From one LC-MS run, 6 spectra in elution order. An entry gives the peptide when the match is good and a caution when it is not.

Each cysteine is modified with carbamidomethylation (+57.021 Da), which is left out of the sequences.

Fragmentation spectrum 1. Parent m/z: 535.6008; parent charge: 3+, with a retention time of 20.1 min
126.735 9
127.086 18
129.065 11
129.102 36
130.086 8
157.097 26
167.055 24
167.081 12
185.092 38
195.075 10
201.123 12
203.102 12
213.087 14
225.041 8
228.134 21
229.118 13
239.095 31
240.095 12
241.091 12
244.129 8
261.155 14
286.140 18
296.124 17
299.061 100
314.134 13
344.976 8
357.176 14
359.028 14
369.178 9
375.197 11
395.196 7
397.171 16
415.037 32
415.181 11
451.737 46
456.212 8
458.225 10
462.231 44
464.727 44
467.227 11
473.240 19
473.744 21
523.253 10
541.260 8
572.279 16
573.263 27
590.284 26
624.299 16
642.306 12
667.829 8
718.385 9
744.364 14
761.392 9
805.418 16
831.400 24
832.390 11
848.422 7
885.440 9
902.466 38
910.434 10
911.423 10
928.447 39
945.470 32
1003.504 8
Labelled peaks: {"y2 +NK": 261.155, "y3 +N": 375.197, "y4 +S": 462.231, "y5 +Q": 590.284, "y6 +K[Carbamyl]": 761.392, "y7 +S": 848.422, "y8 +P": 945.470, "y8 2+": 473.240, "b2 +AG": 129.065, "b3 +V": 228.134, "b4 +E": 357.176, "b5 +T": 458.225, "b11 2+": 572.279, "y1-H2O": 129.102, "y1-NH3": 130.086, "y2-NH3": 244.129, "y5-NH3": 573.263, "y6-NH3": 744.364, "y7-NH3": 831.400, "y8-NH3": 928.447, "y8-NH3 2+": 464.727, "b6-H2O": 541.260, "b7-H2O": 642.306, "internal-GVE": 286.140, "y8 2+ isotope": 473.744}
Potential peptides:
1. AGVETTTPSK[Carbamyl]QSNNK (confidence 0.90)
Cleavages seen: 11 of 14

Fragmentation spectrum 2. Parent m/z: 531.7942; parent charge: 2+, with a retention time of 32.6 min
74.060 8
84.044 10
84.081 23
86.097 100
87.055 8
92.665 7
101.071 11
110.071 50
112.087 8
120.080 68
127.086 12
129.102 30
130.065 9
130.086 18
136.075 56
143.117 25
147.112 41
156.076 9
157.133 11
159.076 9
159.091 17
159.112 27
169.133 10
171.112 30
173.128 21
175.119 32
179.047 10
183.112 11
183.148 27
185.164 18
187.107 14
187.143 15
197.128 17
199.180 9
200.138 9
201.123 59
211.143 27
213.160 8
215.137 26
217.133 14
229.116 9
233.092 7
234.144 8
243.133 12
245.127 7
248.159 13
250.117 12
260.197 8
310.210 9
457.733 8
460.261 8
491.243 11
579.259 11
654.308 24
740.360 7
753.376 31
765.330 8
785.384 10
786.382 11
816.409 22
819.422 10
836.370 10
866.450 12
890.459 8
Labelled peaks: {"y1 +K": 147.112, "y2 +T": 248.159, "y5 +GGE": 491.243, "y6 +Y": 654.308, "y7 +V": 753.376, "y8 +L": 866.450, "b2 +VP": 197.128, "b3 +L": 310.210, "y1-H2O": 129.102, "y1-NH3": 130.086, "a2": 169.133, "imm. T": 74.060, "imm. E-H2O": 84.044, "imm. K-NH3": 84.081, "imm. L/I": 86.097, "imm. Y": 136.075}
Potential peptides:
1. VPLVYGGETK (confidence 0.99)
Cleavages seen: 6 of 9
Protein: Immunoglobulin J chain (JCHAIN, P01591)
Protein positions: 136-145

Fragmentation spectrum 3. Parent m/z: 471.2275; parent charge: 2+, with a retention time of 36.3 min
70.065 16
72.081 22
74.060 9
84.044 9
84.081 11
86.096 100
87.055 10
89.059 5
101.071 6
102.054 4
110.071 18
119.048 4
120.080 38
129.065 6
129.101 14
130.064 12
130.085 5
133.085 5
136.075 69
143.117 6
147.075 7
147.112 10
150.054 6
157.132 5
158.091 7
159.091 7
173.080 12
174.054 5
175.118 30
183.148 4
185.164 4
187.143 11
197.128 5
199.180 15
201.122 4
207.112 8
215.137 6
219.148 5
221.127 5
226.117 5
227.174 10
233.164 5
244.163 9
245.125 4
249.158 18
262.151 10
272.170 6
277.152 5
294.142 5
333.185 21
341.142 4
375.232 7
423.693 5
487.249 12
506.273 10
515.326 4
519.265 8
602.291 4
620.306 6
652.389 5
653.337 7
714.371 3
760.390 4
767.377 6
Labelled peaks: {"y1 +R": 175.118, "y3 +SI": 375.232, "y4 +M": 506.273, "y5 +F": 653.337, "y6 +N": 767.377, "y1-NH3": 158.091, "y4-NH3 2+": 245.125, "a2": 147.075, "imm. L/I": 86.096, "imm. N": 87.055, "imm. F": 120.080}
Potential peptides:
1. SSNFMSIR (confidence 0.85)
Cleavages seen: 5 of 7
Protein: Scavenger receptor cysteine-rich domain-containing protein DMBT1 (DMBT1, Q9UGM3)
Protein positions: 2091-2098

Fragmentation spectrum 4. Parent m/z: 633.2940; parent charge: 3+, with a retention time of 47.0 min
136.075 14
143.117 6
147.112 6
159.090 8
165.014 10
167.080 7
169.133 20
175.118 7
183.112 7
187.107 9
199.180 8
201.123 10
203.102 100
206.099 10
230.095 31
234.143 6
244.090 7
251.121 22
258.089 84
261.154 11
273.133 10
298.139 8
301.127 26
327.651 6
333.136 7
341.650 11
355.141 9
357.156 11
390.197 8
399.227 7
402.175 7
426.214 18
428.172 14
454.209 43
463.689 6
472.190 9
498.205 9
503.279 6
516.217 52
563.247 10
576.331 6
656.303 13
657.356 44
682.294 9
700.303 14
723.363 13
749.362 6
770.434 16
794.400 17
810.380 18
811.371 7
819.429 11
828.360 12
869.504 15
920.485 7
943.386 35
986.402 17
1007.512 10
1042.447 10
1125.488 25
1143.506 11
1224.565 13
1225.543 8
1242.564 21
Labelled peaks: {"y2 +PS": 203.102, "y4 +PV": 399.227, "y6 +PC": 656.303, "b2 +HY": 301.127, "b3 +T": 402.175, "b4 +N": 516.217, "b6 +PS": 700.303, "b7 +Q": 828.360, "b8 +D": 943.386, "b8 2+": 472.190, "b9 +V": 1042.447, "b10 +T": 1143.506, "b11 +V": 1242.564, "b4-H2O": 498.205, "b6-H2O": 682.294, "b6-H2O 2+": 341.650, "b8-NH3 2+": 463.689, "b10-H2O": 1125.488, "b10-H2O 2+": 563.247, "b11-H2O": 1224.565, "b11-NH3": 1225.543, "a2": 273.133, "internal-VT-H2O": 183.112, "internal-VT": 201.123, "internal-PC-CO": 230.095, "internal-QD": 244.090, "internal-PC": 258.089, "internal-PCP": 355.141, "internal-VPC": 357.156, "internal-PSQD": 428.172, "internal-VPCP": 454.209, "imm. Y": 136.075}
Potential peptides:
1. HYTNPSQDVTVPCPVPS (confidence 0.99)
Cleavages seen: 11 of 16
Protein: Immunoglobulin heavy constant alpha 1 (IGHA1, P01876)
Protein positions: 89-105

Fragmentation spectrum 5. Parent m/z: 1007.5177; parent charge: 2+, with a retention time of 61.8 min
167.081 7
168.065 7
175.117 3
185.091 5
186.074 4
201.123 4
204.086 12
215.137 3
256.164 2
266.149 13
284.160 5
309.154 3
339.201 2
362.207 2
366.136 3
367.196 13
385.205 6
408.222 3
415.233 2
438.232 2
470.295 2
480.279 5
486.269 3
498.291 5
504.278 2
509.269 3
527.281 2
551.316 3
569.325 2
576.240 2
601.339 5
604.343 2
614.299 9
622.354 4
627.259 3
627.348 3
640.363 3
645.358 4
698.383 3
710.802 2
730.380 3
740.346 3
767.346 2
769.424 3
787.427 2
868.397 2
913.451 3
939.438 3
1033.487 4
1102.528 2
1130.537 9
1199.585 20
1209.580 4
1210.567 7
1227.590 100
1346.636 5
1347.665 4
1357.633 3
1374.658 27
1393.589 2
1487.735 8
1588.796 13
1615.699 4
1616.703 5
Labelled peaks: nothing assigned
Potential peptides: no reliable match

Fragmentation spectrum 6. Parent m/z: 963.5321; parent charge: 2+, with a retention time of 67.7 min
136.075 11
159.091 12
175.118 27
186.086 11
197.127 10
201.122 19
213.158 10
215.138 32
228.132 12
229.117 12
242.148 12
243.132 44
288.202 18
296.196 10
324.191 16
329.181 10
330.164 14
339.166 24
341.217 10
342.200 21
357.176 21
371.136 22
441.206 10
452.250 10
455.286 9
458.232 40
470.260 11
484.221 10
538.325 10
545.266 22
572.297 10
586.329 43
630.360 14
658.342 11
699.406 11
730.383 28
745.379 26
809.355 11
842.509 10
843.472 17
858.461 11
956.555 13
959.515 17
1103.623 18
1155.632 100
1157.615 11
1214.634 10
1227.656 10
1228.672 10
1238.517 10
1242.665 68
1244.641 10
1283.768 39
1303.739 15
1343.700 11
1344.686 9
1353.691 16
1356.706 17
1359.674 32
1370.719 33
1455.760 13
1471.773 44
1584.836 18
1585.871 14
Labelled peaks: {"y1 +R": 175.118, "y7": 858.461, "y11 2+": 658.342, "y12 +R": 1471.773, "y13 +L": 1584.836, "b2 +QG": 186.086, "b12": 1353.691}
Potential peptides:
1. QGRLRPTVCGVEELRR (confidence 0.30)

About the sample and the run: Sample organism: Homo sapiens. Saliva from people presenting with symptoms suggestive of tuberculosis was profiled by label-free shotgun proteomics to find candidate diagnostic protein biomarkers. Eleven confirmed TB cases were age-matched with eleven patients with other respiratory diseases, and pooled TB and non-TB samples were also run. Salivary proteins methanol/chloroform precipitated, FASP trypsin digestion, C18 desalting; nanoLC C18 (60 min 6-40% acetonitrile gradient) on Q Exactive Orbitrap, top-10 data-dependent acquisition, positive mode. Experimental condition: material: saliva. Digestion of the proteins employed trypsin. Instrument: Q Exactive; fragmentation: HCD.